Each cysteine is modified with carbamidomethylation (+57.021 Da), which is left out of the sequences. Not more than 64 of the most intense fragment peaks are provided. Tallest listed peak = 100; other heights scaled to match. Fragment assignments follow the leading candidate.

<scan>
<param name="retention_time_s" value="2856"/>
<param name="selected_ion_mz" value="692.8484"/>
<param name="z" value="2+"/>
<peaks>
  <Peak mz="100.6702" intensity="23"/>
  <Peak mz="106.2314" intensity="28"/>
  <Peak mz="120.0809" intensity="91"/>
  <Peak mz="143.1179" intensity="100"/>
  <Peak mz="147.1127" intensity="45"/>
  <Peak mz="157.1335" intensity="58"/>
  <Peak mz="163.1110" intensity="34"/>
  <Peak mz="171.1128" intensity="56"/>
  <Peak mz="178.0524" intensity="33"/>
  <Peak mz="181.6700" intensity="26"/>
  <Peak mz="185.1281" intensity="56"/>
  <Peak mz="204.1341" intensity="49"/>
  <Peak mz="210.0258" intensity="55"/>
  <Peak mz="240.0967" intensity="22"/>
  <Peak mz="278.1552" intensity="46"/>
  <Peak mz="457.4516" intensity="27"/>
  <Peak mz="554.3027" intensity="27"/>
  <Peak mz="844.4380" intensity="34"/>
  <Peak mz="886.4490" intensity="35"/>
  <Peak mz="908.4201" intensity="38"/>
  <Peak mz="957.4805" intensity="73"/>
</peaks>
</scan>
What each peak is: 120.0809 = F immonium, 143.1179 = a2+, 147.1127 = y1+, 171.1128 = b2+, 278.1552 = y2+, 554.3027 = y4+, 886.4490 = y7+, 957.4805 = y8+
Suggested sequence: AVEQAFNAYIMK
Conf.: 99%
Mods: none
Elemental formula: C63H97N15O18S
Calculated mass: 1383.6857 Da
Precursor error: -2.5 ppm
Backbone bonds with an ion: 6 of 11
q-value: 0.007
Precursor neutral mass: 1383.682 Da

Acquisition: Enzyme used for proteolysis: trypsin. The mass spectrometer used was Q Exactive, with HCD as the fragmentation method.